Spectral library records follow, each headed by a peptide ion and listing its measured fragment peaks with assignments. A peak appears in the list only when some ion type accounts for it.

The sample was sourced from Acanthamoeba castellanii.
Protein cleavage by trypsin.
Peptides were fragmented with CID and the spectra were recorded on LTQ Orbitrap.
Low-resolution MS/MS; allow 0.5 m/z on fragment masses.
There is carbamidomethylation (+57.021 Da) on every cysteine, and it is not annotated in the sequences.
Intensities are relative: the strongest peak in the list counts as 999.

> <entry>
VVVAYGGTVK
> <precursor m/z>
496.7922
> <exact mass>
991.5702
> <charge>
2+
peak_mz:171.15 intensity:133 id:a2
peak_mz:199.17 intensity:287 id:b2
peak_mz:298.25 intensity:121 id:b3
peak_mz:369.11 intensity:121 id:b4
peak_mz:386.25 intensity:86 id:y4-H2O
peak_mz:404.38 intensity:52 id:y4
peak_mz:589.43 intensity:77 id:b6
peak_mz:624.36 intensity:171 id:y6
peak_mz:625.22 intensity:50 id:y6 M+1
peak_mz:695.51 intensity:232 id:y7
peak_mz:696.45 intensity:113 id:y7 M+1
peak_mz:794.52 intensity:999 id:y8
peak_mz:795.48 intensity:429 id:y8 M+1
$$$$
Confidence: firm